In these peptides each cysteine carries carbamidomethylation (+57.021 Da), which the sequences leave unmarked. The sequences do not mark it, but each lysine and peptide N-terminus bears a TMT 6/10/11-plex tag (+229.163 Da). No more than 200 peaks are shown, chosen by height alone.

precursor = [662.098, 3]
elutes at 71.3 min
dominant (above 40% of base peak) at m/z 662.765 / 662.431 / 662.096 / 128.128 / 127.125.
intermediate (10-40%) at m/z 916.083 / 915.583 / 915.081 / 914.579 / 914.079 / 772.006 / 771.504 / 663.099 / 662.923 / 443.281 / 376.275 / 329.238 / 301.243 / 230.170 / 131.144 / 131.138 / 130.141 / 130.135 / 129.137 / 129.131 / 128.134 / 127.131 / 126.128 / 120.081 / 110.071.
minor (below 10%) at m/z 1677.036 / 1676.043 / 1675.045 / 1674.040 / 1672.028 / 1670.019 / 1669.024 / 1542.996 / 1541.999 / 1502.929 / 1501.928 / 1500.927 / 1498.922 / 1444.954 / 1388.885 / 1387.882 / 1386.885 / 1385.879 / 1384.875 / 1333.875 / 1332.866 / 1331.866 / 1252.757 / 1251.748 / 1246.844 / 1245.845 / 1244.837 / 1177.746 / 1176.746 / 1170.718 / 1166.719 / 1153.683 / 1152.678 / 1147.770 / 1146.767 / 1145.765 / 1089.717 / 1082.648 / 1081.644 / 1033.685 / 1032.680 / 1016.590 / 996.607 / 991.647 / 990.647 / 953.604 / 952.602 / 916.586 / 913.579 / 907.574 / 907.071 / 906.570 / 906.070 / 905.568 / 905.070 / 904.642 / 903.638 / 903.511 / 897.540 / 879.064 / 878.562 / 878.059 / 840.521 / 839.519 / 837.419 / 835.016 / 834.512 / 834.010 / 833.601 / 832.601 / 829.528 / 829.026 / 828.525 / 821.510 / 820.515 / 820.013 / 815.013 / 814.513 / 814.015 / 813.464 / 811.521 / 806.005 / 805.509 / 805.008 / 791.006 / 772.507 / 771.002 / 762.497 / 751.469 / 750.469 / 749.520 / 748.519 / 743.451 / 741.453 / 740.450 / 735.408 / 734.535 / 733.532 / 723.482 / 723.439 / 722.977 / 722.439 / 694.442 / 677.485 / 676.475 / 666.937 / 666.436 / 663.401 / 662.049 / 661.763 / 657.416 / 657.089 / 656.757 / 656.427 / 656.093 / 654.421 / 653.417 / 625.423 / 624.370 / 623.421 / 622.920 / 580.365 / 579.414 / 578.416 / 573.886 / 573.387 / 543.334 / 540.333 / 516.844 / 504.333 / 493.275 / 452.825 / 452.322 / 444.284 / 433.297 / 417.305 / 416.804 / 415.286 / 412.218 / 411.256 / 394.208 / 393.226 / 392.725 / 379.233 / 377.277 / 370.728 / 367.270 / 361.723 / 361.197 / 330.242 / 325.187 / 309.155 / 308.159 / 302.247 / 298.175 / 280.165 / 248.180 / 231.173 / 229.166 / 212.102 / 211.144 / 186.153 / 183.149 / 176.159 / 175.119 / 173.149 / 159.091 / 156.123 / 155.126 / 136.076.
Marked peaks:
* 376.275 = y1 +K
* 733.532 = y2 +K
* 367.270 = y2 2+
* 832.601 = y3 +V
* 416.804 = y3 2+
* 903.638 = y4 +A
* 452.322 = y4 2+
* 1032.680 = y5 +E
* 516.844 = y5 2+
* 1145.765 = y6 +L
* 573.387 = y6 2+
* 1244.837 = y7 +V
* 622.920 = y7 2+
* 1331.866 = y8 +S
* 666.436 = y8 2+
* 1444.954 = y9 +L
* 722.977 = y9 2+
* 1541.999 = y10 +P
* 771.504 = y10 2+
* 828.525 = y11 2+ +N
* 329.238 = b1 +V
* 443.281 = b2 +N
* 540.333 = b3 +P
* 653.417 = b4 +L
* 740.450 = b5 +S
* 839.519 = b6 +V
* 952.602 = b7 +L
* 1081.644 = b8 +E
* 1152.678 = b9 +A
* 1251.748 = b10 +V
* 805.008 = b11 2+ +K
* 762.497 = y10-H2O 2+
* 820.013 = y11-NH3 2+
* 722.439 = b5-H2O
* 821.510 = b6-H2O
* 301.243 = a1
* 415.286 = a2
* 625.423 = a4
* 811.521 = a6
* 656.093 = p-H2O 3+
* 656.427 = p-NH3 3+
* 662.096 = p 3+
* 183.149 = int PL-CO
* 211.144 = int PL
* 212.102 = int NP
* 280.165 = int PLS-H2O
* 298.175 = int PLS
* 325.187 = int NPL
* 412.218 = int NPLS
* 657.416 = int EAVK
* 230.170 = intact tag
* 126.128 = reporter
* 127.125 = reporter
* 127.131 = reporter
* 128.128 = reporter
* 128.134 = reporter
* 129.131 = reporter
* 129.137 = reporter
* 130.135 = reporter
* 130.141 = reporter
* 131.138 = reporter
* 131.144 = reporter
* 231.173 = intact tag 13C
* 302.247 = a1 13C
* 330.242 = b1 13C
* 377.277 = y1 13C
* 417.305 = y3 2+ 13C
* 444.284 = b2 13C
* 452.825 = y4 2+ 13C
* 573.886 = y6 2+ 13C
* 623.421 = y7 2+ 13C
* 654.421 = b4 13C
* 656.757 = p-NH3 3+ 13C
* 657.089 = p-NH3 3+ 13C2
* 662.431 = p 3+ 13C
* 662.765 = p 3+ 13C2
* 663.099 = p 3+ 13C3
* 666.937 = y8 2+ 13C
* 723.439 = b5-H2O 13C
* 723.482 = y9 2+ 13C
* 734.535 = y2 13C
* 741.453 = b5 13C
* 772.006 = y10 2+ 13C
* 772.507 = y10 2+ 13C2
* 805.509 = b11 2+ 13C
* 806.005 = b11 2+ 13C2
* 820.515 = y11-NH3 2+ 13C
* 829.026 = y11 2+ 13C
* 829.528 = y11 2+ 13C2
* 833.601 = y3 13C
* 840.521 = b6 13C
* 904.642 = y4 13C
* 953.604 = b7 13C
* 1033.685 = y5 13C
* 1082.648 = b8 13C
* 1146.767 = y6 13C
* 1147.770 = y6 13C2
* 1153.683 = b9 13C
* 1245.845 = y7 13C
* 1246.844 = y7 13C2
* 1252.757 = b10 13C
* 1332.866 = y8 13C
* 1333.875 = y8 13C2
* 1542.996 = y10 13C
Matches:
1. VNPLSVLEAVKK [very strong]
Mods: only the fixed ones
Chemical formula: C83[13C]12H165N18[15N]3O23
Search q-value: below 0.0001
Protein's organism: Mus musculus
Observed mass: 1983.272 Da
Order taken from the database: none
Likely also present: VVFGLFGK, 2+, precursor 662.92. Ions: y2 433.297, y3 580.365, y5 750.469, y6 897.540, y7 996.607

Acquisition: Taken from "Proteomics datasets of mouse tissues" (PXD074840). The sample under study is from Mus musculus. Recorded for this sample: strain: C57BL/6N; sex: male and female mixed in TMT set. The digesting enzyme was trypsin. For these measurements the instrument was Orbitrap Exploris 240 and fragmentation was done by HCD.